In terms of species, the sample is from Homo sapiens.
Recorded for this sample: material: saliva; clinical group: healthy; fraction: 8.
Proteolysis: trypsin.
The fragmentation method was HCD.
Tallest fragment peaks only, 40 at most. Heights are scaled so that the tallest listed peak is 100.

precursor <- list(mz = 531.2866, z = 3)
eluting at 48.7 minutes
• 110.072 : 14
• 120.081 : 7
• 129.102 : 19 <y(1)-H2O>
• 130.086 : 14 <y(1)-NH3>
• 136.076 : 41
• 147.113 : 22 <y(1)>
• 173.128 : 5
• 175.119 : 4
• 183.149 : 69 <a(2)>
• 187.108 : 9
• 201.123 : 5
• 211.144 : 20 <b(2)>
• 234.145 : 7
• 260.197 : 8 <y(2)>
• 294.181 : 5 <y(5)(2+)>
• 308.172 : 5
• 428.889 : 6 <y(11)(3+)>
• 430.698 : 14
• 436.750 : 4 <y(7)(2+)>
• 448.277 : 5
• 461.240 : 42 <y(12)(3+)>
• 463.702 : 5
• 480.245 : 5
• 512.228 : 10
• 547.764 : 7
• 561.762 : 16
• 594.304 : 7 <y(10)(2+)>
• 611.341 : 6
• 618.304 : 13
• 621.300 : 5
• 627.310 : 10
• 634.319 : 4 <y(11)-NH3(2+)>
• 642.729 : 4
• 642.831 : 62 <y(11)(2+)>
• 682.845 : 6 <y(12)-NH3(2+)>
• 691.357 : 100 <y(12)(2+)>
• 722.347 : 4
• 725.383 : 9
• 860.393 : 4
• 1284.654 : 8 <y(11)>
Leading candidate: PLPPGEEERNNVLK
Match confidence: almost certain, 99%
Modified residues: none
Calculated mass: 1590.8366 Da
Intensity explained: 65%
Protein: Zinc finger protein 185 (ZNF185, O15231)
Protein positions: 14-27
Organism: Homo sapiens